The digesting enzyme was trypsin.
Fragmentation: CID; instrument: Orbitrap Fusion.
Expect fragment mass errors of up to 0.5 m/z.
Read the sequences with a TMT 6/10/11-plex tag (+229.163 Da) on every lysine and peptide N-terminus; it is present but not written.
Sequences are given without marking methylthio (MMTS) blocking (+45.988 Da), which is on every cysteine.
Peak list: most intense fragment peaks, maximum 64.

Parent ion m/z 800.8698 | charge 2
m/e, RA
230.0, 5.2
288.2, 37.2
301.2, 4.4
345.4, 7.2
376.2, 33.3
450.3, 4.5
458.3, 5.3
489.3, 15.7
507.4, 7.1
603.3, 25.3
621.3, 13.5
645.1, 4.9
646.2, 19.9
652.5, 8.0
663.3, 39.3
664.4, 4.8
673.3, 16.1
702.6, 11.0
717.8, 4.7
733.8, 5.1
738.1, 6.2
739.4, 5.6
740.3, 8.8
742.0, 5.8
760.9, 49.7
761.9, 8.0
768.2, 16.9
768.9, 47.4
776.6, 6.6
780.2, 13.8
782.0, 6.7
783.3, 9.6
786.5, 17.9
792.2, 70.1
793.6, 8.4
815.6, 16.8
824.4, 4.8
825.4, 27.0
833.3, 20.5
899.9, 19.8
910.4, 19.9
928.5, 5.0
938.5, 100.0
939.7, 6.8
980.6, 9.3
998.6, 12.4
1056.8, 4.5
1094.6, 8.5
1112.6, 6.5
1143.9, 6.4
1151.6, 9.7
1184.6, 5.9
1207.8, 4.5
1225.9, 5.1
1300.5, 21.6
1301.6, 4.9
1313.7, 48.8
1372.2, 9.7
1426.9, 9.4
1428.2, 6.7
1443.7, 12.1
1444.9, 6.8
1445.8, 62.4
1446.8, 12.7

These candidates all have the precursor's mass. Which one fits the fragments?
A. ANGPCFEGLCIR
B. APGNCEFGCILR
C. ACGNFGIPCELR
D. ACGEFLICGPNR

(C)
Per candidate, the matched b and y ions number 5 for A, 5 for B, 18 for C and 8 for D.

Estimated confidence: very high, 99%
Marked peaks:
288.2 → y2+
301.2 → b1+
450.3 → b2+
489.3 → b3-H2O+
507.4 → b3+
603.3 → b4-H2O+
621.3 → b4+
646.2 → y5-NH3+
663.3 → y5+
664.4 → y5+ 13C
740.3 → a5+
768.2 → b5+
792.2 → p-H2O++
825.4 → b6+
833.3 → y7+
910.4 → a7+
938.5 → b7+
980.6 → y8+
1094.6 → y9+
1151.6 → y10+
1184.6 → b9+
1300.5 → y11+
1301.6 → y11+ 13C
1313.7 → b10+
1426.9 → b11+